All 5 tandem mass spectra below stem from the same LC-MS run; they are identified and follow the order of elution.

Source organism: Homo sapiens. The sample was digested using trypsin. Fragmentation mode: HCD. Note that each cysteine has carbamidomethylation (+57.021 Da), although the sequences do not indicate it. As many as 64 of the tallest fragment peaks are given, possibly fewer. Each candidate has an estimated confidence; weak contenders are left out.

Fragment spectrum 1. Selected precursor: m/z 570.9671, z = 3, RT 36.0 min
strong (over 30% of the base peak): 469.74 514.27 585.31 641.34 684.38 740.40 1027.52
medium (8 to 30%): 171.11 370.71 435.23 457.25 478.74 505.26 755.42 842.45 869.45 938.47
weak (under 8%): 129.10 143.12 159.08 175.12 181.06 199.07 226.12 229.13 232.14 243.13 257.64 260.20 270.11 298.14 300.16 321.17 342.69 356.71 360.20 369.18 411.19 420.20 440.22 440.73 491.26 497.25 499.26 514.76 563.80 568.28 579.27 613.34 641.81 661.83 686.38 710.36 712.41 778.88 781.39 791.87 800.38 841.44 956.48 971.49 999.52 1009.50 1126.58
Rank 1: AARAEAAVESAVAGPQGR
Chance of being right: 99%
Runners-up: none
Mass error: -0.8 ppm | Matched intensity: 88%
Annotation:
m/z 175.12: y1 +R
m/z 232.14: y2 +G
m/z 360.20: y3 +Q
m/z 457.25: y4 +P
m/z 229.13: y4++
m/z 514.27: y5 +G
m/z 257.64: y5++
m/z 585.31: y6 +A
m/z 684.38: y7 +V
m/z 342.69: y7++
m/z 755.42: y8 +A
m/z 842.45: y9 +S
m/z 971.49: y10 +E
m/z 499.26: b5
m/z 641.34: b7 +AA
m/z 321.17: b7++
m/z 740.40: b8 +V
m/z 370.71: b8++
m/z 869.45: b9 +E
m/z 435.23: b9++
m/z 956.48: b10 +S
m/z 478.74: b10++
m/z 1027.52: b11 +A
m/z 1126.58: b12 +V
m/z 563.80: b12++
m/z 497.25: y5-NH3
m/z 568.28: y6-NH3
m/z 938.47: b10-H2O
m/z 469.74: b10-H2O++
m/z 1009.50: b11-H2O
m/z 505.26: b11-H2O++
m/z 613.34: a7
m/z 712.41: a8
m/z 999.52: a11
m/z 143.12: int(AV-CO)
m/z 159.08: int(SA)
m/z 171.11: int(AV)
m/z 226.12: int(PQ)
m/z 300.16: int(AVE)

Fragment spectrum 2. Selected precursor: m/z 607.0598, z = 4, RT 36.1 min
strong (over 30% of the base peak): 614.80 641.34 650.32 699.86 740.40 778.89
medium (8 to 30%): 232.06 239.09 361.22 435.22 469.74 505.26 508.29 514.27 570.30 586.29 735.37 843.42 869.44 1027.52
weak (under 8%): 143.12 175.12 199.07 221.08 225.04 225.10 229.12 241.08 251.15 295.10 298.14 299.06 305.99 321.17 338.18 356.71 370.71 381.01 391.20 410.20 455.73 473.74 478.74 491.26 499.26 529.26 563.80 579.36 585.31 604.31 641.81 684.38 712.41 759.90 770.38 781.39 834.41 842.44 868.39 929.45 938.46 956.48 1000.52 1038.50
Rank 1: AARAEAAVESAVAGPQGREQDVSR
Chance of being right: 99%
Runners-up: none
Mass error: -0.2 ppm | Matched intensity: 80%
Annotation:
m/z 175.12: y1 +R
m/z 361.22: y3 +VS
m/z 604.31: y5 +QD
m/z 473.74: y8++ +GRE
m/z 586.29: y10++ +PQ
m/z 391.20: y10+++
m/z 614.80: y11++ +G
m/z 410.20: y11+++
m/z 650.32: y12++ +A
m/z 699.86: y13++ +V
m/z 735.37: y14++ +A
m/z 778.89: y15++ +S
m/z 843.42: y16++ +E
m/z 499.26: b5
m/z 570.30: b6 +A
m/z 641.34: b7 +A
m/z 321.17: b7++
m/z 740.40: b8 +V
m/z 370.71: b8++
m/z 869.44: b9 +E
m/z 435.22: b9++
m/z 956.48: b10 +S
m/z 478.74: b10++
m/z 1027.52: b11 +A
m/z 563.80: b12++ +V
m/z 929.45: y8-NH3
m/z 641.81: y12-NH3++
m/z 770.38: y15-NH3++
m/z 834.41: y16-H2O++
m/z 938.46: b10-H2O
m/z 469.74: b10-H2O++
m/z 505.26: b11-H2O++
m/z 712.41: a8
m/z 229.12: int(VE)

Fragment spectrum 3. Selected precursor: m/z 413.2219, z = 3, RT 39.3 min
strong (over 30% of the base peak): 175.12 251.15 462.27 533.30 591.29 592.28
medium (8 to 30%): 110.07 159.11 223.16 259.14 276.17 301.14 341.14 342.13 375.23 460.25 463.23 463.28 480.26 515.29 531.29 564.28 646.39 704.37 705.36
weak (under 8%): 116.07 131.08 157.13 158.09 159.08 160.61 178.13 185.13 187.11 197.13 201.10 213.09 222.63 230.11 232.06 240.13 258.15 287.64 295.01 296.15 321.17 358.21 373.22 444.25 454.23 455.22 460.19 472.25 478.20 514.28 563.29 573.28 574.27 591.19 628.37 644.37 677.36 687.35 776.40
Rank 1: HLPDQ[Deamidated]LASVTR
Chance of being right: 90%
Runners-up: HLPDQLASVTR via the M+1 peak (10%)
Deamidation and a 13C precursor both add about 1 Da.
Mass error: -1.9 ppm | Matched intensity: 74%
Annotation for the first candidate:
m/z 175.12: y1 +R
m/z 276.17: y2 +T
m/z 375.23: y3 +V
m/z 462.27: y4 +S
m/z 533.30: y5 +A
m/z 646.39: y6 +L
m/z 251.15: b2 +HL
m/z 463.23: b4 +PD
m/z 592.28: b5 +Q[Deamidated]
m/z 705.36: b6 +L
m/z 776.40: b7 +A
m/z 158.09: y1-NH3
m/z 259.14: y2-NH3
m/z 358.21: y3-NH3
m/z 444.25: y4-H2O
m/z 222.63: y4-H2O++
m/z 515.29: y5-H2O
m/z 258.15: y5-H2O++
m/z 628.37: y6-H2O
m/z 574.27: b5-H2O
m/z 287.64: b5-H2O++
m/z 687.35: b6-H2O
m/z 223.16: a2
m/z 677.36: a6
m/z 131.08: int(AS-CO)
m/z 157.13: int(LA-CO)
m/z 159.08: int(AS)
m/z 159.11: int(SV-CO)
m/z 185.13: int(LA)
m/z 187.11: int(SV)
m/z 213.09: int(PD)
m/z 342.13: int(PDQ[Deamidated])
m/z 110.07: immonium H

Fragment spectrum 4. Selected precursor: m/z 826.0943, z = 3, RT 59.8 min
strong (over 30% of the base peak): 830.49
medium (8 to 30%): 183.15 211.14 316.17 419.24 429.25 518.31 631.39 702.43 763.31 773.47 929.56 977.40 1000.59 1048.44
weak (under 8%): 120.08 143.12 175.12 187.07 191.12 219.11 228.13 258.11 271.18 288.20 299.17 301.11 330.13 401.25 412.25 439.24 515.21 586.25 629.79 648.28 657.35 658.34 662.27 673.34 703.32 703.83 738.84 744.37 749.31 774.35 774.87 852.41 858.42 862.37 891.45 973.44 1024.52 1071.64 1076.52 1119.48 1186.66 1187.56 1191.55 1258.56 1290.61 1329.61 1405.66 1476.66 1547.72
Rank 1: AFPLPMSFGQDVDAAVGAALVMLR
Chance of being right: 99%
Runners-up: none
Mass error: -1.8 ppm | Matched intensity: 78%
Annotation:
m/z 175.12: y1 +R
m/z 288.20: y2 +L
m/z 419.24: y3 +M
m/z 518.31: y4 +V
m/z 631.39: y5 +L
m/z 702.43: y6 +A
m/z 773.47: y7 +A
m/z 830.49: y8 +G
m/z 929.56: y9 +V
m/z 1000.59: y10 +A
m/z 1071.64: y11 +A
m/z 1186.66: y12 +D
m/z 1024.52: y20++
m/z 219.11: b2 +AF
m/z 316.17: b3 +P
m/z 429.25: b4 +L
m/z 657.35: b6 +PM
m/z 744.37: b7 +S
m/z 891.45: b8 +F
m/z 1076.52: b10 +GQ
m/z 1191.55: b11 +D
m/z 1290.61: b12 +V
m/z 1547.72: b15 +DAA
m/z 271.18: y2-NH3
m/z 191.12: a2
m/z 401.25: a4
m/z 183.15: int(PL-CO)
m/z 187.07: int(DA)
m/z 211.14: int(PL)
m/z 228.13: int(AVG)
m/z 258.11: int(DAA)
m/z 299.17: int(AAVG)
m/z 301.11: int(GQD)
m/z 330.13: int(DVD)
m/z 439.24: int(PLPM)
m/z 648.28: int(PMSFGQ)
m/z 673.34: int(PLPMSF)
m/z 120.08: immonium F

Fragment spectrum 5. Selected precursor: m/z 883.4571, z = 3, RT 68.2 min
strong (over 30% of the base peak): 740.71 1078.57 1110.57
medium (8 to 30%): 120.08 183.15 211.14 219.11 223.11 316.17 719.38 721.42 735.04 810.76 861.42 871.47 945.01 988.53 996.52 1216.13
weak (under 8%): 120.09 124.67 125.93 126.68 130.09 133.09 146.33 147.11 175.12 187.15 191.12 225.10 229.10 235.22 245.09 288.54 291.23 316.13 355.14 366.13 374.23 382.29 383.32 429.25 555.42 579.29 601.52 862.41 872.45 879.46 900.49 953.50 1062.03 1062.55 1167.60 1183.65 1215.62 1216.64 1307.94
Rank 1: AFPLPM[Oxidation]SFGQDVDAAVGAALVMLRR
Chance of being right: 90%
Runners-up: none
Mass error: -4.5 ppm | Matched intensity: 45%
Annotation:
m/z 175.12: y1 +R
m/z 721.42: y14++
m/z 871.47: y17++ +GQD
m/z 945.01: y18++ +F
m/z 988.53: y19++ +S
m/z 1062.03: y20++ +M[Oxidation]
m/z 1110.57: y21++ +P
m/z 1215.62: y23++ +PL
m/z 810.76: y23+++
m/z 219.11: b2 +AF
m/z 316.17: b3 +P
m/z 429.25: b4 +L
m/z 1078.57: y21-CH4SO++
m/z 191.12: a2
m/z 120.08: immonium F
m/z 1216.13: y23++ isotope